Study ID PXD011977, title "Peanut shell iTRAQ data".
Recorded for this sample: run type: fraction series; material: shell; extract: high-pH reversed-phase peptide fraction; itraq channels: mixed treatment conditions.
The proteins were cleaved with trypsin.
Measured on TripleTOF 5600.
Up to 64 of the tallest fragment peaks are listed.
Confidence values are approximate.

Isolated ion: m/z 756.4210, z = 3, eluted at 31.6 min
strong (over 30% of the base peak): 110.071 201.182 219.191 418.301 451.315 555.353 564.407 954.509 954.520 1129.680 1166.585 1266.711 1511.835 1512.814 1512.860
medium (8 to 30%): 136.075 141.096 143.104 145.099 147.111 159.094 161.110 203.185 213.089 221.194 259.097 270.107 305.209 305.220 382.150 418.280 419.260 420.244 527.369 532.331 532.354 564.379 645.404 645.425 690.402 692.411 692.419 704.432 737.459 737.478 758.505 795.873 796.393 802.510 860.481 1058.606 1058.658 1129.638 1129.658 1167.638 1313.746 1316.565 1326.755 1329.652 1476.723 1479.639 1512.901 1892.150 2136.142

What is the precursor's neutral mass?
2266.241 Da, from (m/z − 1.00728) × 3.

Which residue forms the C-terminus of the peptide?
It is leucine or isoleucine (L/I).

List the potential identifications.
[+304.2054]-LHHFDPDYFNIK[+304.2054]I - almost certain

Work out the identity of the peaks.
110.071 (immonium H), 136.075 (immonium Y), 418.301 (b1), 420.244 (b4^2+), 527.369 (a2), 555.353 (b2), 564.407 (y2), 692.411 (b3), 795.873 (b10^2+), 954.509 (b5), 1166.585 (b7), 1313.746 (y8), 1329.652 (b8), 1476.723 (b9), 2136.142 (b12)

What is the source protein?
Serine-threonine kinase receptor-associated protein (Ahy_B05g077589, A0A444Z591), residues 135 to 147.

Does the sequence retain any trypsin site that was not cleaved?
Missed after K12; count 1.